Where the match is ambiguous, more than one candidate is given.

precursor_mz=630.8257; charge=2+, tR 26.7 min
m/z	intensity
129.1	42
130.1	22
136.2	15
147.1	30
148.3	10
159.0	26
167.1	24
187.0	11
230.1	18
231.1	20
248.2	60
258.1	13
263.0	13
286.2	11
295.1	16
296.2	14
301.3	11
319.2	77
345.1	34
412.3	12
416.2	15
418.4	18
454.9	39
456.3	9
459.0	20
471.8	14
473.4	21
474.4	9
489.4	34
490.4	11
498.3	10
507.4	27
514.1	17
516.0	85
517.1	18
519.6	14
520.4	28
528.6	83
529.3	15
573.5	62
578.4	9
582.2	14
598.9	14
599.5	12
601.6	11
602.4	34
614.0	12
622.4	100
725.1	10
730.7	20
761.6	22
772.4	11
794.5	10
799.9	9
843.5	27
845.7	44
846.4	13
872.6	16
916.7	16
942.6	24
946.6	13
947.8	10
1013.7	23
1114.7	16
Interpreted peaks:
129.1	y(1)-H2O
147.1	y(1)
230.1	y(2)-H2O
231.1	b(2)
248.2	y(2)
319.2	y(3)
345.1	b(3)
416.2	b(4)
418.4	y(4)
459.0	y(9)²⁺
489.4	y(5)
490.4	y(5)+i
514.1	b(5)-NH3
516.0	y(10)²⁺
573.5	y(11)²⁺
602.4	y(6)
730.7	y(7)
772.4	b(7)
843.5	b(8)
845.7	y(8)
916.7	y(9)
942.6	b(9)
1013.7	b(10) or y(10)-NH3
1114.7	b(11)
Leading candidate: DDNADKLAVATK, 99%
PTMs: none | Molecular formula: C52H89N15O21 | Precursor mass error: +0.9 ppm | Explained intensity: 50% | Measured neutral mass: 1259.637 Da | Order not shown by the fragments: none

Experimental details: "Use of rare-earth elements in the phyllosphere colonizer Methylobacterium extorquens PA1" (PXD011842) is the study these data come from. Sample source (organism): Methylorubrum extorquens PA1. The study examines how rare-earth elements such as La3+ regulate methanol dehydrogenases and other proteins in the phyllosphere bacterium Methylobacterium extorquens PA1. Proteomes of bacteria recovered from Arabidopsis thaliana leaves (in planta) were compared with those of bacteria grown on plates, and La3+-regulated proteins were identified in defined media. Experimental condition: strain: PA1; material: bacterial cells. The proteins were cleaved with trypsin. Measured on Orbitrap Fusion (HCD). Low-resolution MS/MS; allow 0.5 m/z on fragment masses.